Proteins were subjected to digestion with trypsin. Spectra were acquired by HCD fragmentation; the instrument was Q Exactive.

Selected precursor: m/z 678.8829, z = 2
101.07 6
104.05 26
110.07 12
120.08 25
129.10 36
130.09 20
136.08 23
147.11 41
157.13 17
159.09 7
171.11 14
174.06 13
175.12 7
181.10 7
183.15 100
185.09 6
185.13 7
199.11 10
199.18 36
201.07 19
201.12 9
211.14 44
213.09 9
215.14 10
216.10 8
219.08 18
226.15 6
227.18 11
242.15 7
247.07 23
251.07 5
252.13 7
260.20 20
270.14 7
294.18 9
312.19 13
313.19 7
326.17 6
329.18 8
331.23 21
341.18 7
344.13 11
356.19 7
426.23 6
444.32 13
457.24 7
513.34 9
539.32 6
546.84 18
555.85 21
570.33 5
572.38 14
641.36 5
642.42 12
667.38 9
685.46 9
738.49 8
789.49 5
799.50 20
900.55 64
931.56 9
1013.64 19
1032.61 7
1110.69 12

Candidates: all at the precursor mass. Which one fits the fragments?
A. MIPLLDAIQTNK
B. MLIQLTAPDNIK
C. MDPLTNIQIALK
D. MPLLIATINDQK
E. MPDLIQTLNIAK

C: MDPLTNIQIALK. b and y ions matched in the spectrum: 1 for A, 3 for B, 13 for C, 1 for D and 5 for E.

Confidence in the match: 0.99
Peaks accounted for: 101.07 = Q immonium; 104.05 = M immonium; 129.10 = y(1)-H2O; 130.09 = y(1)-NH3; 147.11 = y(1); 219.08 = a(2); 247.07 = b(2); 260.20 = y(2); 294.18 = internal PLT-H2O; 312.19 = internal PLT; 313.19 = internal QIA; 326.17 = internal DPL; 329.18 = internal LTN; 331.23 = y(3); 344.13 = b(3); 356.19 = internal NIQ; 444.32 = y(4); 457.24 = internal TNIQ; 539.32 = internal PLTNI; 546.84 = y(10)-H2O(2+); 555.85 = y(10)(2+); 572.38 = y(5); 667.38 = internal PLTNIQ; 685.46 = y(6); 799.50 = y(7); 900.55 = y(8); 1013.64 = y(9); 1110.69 = y(10)